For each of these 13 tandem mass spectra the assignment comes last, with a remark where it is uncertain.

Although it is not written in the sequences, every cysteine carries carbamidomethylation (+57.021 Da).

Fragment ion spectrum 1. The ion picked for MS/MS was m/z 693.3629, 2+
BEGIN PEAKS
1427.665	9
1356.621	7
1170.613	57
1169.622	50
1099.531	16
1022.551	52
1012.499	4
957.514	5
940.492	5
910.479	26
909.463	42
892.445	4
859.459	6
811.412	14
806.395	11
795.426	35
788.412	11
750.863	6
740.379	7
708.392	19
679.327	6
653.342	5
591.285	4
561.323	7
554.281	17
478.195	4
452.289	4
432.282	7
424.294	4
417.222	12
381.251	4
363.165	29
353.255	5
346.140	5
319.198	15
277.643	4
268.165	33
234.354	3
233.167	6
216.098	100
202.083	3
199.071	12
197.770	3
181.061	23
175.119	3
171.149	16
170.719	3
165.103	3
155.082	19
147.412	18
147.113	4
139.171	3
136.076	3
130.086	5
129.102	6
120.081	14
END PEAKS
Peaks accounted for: {"147.11": "y1", "319.20": "y3", "432.28": "y4", "561.32": "y5", "708.39": "y6", "795.43": "y7", "909.46": "y8", "1022.55": "y9", "1169.62": "y10", "216.10": "b2", "363.17": "b3", "129.10": "y1-H2O", "130.09": "y1-NH3", "892.45": "y8-NH3", "199.07": "b2-NH3", "346.14": "b3-NH3", "202.08": "internal NS", "478.20": "internal NSFE", "120.08": "F immonium"}
Putative peptide: SQFLNSFELTAK picked at isotope +1 - 99%

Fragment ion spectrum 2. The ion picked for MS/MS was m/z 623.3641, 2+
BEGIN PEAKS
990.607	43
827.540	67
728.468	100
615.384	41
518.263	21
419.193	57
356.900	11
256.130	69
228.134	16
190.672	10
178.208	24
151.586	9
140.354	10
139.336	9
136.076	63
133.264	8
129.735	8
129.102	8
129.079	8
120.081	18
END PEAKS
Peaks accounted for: {"615.38": "y6", "728.47": "y7", "827.54": "y8", "990.61": "y9", "256.13": "b2", "419.19": "b3", "518.26": "b4", "129.10": "y1-H2O", "228.13": "a2", "136.08": "Y immonium"}
Putative peptide: (+27.99)-NLYVIAVQGIK - 40%; else another sequence or form - 60%

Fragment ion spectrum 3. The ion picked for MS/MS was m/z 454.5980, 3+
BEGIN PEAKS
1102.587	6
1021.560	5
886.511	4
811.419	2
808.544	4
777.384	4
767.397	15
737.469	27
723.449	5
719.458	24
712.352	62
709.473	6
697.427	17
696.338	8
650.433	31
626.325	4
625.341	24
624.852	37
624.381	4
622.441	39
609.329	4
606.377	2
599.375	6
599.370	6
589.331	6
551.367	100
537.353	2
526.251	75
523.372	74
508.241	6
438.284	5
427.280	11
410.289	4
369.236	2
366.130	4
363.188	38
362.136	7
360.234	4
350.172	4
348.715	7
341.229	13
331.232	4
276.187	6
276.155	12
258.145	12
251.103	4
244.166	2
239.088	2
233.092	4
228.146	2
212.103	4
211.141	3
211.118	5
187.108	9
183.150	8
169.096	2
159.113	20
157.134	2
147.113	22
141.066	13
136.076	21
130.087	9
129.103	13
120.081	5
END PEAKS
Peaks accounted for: {"147.11": "y1", "276.16": "y2", "363.19": "y3", "526.25": "y4", "712.35": "y6", "811.42": "y7", "1021.56": "y9", "589.33": "y10++", "624.85": "y11++", "341.23": "b3", "438.28": "b4", "551.37": "b5", "276.19": "b5++", "650.43": "b6", "737.47": "b7", "369.24": "b7++", "129.10": "y1-H2O", "130.09": "y1-NH3", "258.15": "y2-H2O", "508.24": "y4-H2O", "719.46": "b7-H2O", "360.23": "b7-H2O++", "157.13": "a2", "410.29": "a4", "523.37": "a5", "622.44": "a6", "709.47": "a7", "159.11": "internal VS-CO", "169.10": "internal VS-H2O", "187.11": "internal VS", "228.15": "internal AR", "233.09": "internal YS-H2O", "251.10": "internal YS", "350.17": "internal SVY", "136.08": "Y immonium"}
Putative peptide: IARPLVSVYSEK - 99%

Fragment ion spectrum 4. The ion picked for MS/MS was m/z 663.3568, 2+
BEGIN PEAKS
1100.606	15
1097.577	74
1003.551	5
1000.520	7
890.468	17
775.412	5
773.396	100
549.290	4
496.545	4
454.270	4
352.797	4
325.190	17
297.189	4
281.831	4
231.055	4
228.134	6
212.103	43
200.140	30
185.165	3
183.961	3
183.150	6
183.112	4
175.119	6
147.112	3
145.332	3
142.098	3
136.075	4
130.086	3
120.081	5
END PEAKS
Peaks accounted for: {"175.12": "y1", "773.40": "y6", "1000.52": "y8", "1097.58": "y9", "549.29": "y9++", "228.13": "b2", "325.19": "b3", "200.14": "a2", "297.19": "a3", "212.10": "internal PN"}
Putative peptide: NLPNIPQMLER picked at isotope +1 - 60%; else another sequence or form - 40%

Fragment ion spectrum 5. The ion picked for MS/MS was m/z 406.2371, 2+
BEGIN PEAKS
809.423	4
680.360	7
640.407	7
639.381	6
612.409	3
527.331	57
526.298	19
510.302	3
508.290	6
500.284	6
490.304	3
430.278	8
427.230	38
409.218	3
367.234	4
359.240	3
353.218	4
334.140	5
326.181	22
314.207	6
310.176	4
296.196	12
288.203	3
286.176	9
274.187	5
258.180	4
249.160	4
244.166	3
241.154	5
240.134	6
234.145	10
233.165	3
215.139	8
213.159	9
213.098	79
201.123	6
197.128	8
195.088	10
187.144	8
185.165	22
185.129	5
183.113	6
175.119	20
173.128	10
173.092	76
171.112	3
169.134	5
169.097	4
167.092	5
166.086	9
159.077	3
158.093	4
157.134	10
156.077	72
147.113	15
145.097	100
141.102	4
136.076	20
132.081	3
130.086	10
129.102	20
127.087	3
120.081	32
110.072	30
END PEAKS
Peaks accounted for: {"156.08": "y1", "213.10": "y2", "326.18": "y3", "427.23": "y4", "526.30": "y5", "639.38": "y6", "173.09": "b2", "286.18": "b3", "195.09": "y2-H2O", "409.22": "y4-H2O", "508.29": "y5-H2O", "367.23": "b4-H2O", "145.10": "a2", "258.18": "a3", "157.13": "internal AI-CO", "171.11": "internal LG", "173.13": "internal VT-CO", "183.11": "internal VT-H2O", "185.13": "internal AI", "185.17": "internal IV-CO", "187.14": "internal TL-CO", "197.13": "internal TL-H2O", "201.12": "internal VT", "213.16": "internal IV", "215.14": "internal TL", "296.20": "internal IVT-H2O", "314.21": "internal IVT", "110.07": "H immonium"}
Putative peptide: TAIVTLGH - 99%

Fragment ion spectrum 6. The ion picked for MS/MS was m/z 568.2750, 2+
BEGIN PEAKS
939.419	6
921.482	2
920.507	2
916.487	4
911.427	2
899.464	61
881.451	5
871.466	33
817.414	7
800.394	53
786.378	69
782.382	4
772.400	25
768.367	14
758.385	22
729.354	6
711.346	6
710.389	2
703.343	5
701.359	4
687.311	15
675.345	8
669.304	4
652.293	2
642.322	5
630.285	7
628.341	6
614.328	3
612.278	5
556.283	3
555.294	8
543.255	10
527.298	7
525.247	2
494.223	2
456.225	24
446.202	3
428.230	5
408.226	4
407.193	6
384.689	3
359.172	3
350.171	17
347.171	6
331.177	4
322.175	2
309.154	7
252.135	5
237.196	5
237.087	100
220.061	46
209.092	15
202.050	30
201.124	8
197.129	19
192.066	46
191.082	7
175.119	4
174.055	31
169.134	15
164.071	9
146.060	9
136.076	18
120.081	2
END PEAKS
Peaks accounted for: {"237.09": "y1", "350.17": "y2", "407.19": "y3", "494.22": "y4", "939.42": "y9", "197.13": "b2", "408.23": "b5", "555.29": "b6", "642.32": "b7", "729.35": "b8", "786.38": "b9", "899.46": "b10", "711.35": "b8-H2O", "768.37": "b9-H2O", "881.45": "b10-H2O", "169.13": "a2", "527.30": "a6", "614.33": "a7", "701.36": "a8", "758.39": "a9", "871.47": "a10", "252.14": "internal PPG", "309.15": "internal PPGG", "359.17": "internal PGGF", "446.20": "internal PGGFS", "456.23": "internal PPGGF", "543.26": "internal PPGGFS", "120.08": "F immonium"}
Putative peptide: VPPGGFSSGLW(+31.99) - 90%

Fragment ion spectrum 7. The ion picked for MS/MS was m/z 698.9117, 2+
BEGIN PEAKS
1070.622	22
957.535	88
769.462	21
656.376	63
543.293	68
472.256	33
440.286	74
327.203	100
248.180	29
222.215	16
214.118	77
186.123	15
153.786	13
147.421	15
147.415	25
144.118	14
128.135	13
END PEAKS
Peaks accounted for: {"472.26": "y4", "543.29": "y5", "656.38": "y6", "769.46": "y7", "957.54": "y9", "1070.62": "y10", "214.12": "b2", "327.20": "b3", "440.29": "b4", "186.12": "a2"}
Putative peptide: (+43.01)-GLLLSTLLAPAER - 90%

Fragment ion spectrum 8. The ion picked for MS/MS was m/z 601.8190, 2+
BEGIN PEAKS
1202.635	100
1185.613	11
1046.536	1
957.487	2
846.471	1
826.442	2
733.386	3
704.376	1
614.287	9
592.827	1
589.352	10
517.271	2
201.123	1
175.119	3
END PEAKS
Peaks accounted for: {"175.12": "y1", "589.35": "y5", "704.38": "y6", "1046.54": "y9", "614.29": "b5", "826.44": "b7", "957.49": "b8", "1202.64": "prec"}
Putative peptide: RVNEN(+0.98)LVMAR - 98%

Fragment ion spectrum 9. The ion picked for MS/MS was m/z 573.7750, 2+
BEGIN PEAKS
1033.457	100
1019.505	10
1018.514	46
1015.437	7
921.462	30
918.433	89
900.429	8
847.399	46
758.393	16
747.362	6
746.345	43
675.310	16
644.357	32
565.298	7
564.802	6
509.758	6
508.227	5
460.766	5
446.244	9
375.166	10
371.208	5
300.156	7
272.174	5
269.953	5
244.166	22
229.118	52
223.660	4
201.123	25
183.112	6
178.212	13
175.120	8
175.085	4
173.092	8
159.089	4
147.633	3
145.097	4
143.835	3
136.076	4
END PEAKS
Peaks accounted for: {"244.17": "y2", "446.24": "y3", "675.31": "y5", "746.35": "y6", "847.40": "y7", "918.43": "y8", "1033.46": "y9", "229.12": "b2", "300.16": "b3", "900.43": "y8-H2O", "508.23": "y9-H2O++", "201.12": "a2", "145.10": "internal AT-CO", "173.09": "internal AT", "159.09": "W immonium"}
Putative peptide: IDATANDW(+15.99)PK - 75%; else another sequence or form - 25%

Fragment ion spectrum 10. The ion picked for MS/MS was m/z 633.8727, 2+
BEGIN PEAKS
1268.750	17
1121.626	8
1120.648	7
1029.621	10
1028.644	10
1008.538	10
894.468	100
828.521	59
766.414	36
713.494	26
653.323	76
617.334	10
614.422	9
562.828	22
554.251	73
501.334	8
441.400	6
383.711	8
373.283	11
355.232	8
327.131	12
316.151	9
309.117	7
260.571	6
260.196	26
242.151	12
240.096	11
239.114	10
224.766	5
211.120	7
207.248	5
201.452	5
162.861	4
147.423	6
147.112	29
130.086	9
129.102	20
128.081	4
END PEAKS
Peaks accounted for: {"147.11": "y1", "260.20": "y2", "373.28": "y3", "501.33": "y4", "614.42": "y5", "713.49": "y6", "828.52": "y7", "554.25": "b5", "653.32": "b6", "766.41": "b7", "894.47": "b8", "1120.65": "b10", "129.10": "y1-H2O", "130.09": "y1-NH3", "239.11": "b2-H2O", "240.10": "b2-NH3", "309.12": "b3-NH3", "242.15": "internal IQ", "355.23": "internal IQL"}
Putative peptide: QQS(-18.01)LDVIQLLK - 85%; else another sequence or form - 15%

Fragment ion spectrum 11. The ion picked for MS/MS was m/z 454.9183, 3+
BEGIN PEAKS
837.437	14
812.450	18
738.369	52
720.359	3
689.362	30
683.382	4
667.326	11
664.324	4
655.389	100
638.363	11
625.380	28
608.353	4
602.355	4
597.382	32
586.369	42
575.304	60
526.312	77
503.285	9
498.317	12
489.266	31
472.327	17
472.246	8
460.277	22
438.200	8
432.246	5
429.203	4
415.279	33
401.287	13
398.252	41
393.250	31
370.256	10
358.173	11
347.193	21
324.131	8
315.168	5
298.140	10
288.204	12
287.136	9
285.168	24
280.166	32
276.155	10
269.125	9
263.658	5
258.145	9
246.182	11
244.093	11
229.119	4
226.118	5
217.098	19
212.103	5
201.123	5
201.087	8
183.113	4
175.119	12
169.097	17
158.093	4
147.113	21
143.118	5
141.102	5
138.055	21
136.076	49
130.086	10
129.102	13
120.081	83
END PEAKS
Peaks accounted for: {"147.11": "y1", "276.16": "y2", "347.19": "y3", "460.28": "y4", "575.30": "y5", "738.37": "y6", "837.44": "y7", "285.17": "b2", "398.25": "b3", "526.31": "b4", "263.66": "b4++", "625.38": "b5", "129.10": "y1-H2O", "130.09": "y1-NH3", "258.15": "y2-H2O", "720.36": "y6-H2O", "608.35": "b5-NH3", "370.26": "a3", "498.32": "a4", "597.38": "a5", "136.08": "Y immonium"}
Putative peptide: RQLQVYN(+0.98)LAEK - 99%

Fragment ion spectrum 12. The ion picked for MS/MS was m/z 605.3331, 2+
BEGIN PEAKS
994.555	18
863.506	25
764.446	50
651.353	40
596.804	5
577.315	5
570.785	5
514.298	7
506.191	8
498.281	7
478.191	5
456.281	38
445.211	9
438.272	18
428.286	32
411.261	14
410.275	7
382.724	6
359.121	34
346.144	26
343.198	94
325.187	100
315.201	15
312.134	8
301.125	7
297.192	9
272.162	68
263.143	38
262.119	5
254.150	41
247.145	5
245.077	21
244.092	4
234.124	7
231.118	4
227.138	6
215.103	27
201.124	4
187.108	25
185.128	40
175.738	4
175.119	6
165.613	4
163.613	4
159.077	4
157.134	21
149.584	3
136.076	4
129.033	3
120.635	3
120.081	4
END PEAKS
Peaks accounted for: {"175.12": "y1", "514.30": "y4", "651.35": "y5", "764.45": "y6", "382.72": "y6++", "863.51": "y7", "994.56": "y8", "215.10": "b2", "346.14": "b3", "445.21": "b4", "187.11": "a2"}
Putative peptide: DVMVLHIEPR picked at isotope +1 - 90%

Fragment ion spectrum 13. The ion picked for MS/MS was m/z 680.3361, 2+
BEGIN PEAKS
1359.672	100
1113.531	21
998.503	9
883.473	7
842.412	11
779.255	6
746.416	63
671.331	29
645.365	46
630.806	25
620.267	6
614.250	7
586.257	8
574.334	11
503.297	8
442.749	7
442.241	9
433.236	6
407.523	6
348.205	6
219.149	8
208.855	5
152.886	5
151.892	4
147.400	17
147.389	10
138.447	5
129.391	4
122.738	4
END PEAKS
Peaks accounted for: {"503.30": "y5", "574.33": "y6", "645.37": "y7", "746.42": "y8", "883.47": "y9", "442.24": "y9++", "998.50": "y10", "1113.53": "y11", "630.81": "y12++", "614.25": "b5", "433.24": "y9-H2O++", "219.15": "a2", "671.33": "prec-H2O++", "1359.67": "prec"}
Putative peptide: VFN(+0.98)DHTAAATGVR - 99%

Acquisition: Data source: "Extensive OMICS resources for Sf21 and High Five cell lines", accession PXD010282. Species in the dataset: Spodoptera frugiperda and Trichoplusia ni. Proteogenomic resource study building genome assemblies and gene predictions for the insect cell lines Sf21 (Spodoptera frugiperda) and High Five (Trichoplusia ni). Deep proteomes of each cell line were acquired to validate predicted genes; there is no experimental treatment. The proteins underwent trypsin digestion. Charge deconvolution was applied to those fragments whose charge was readable.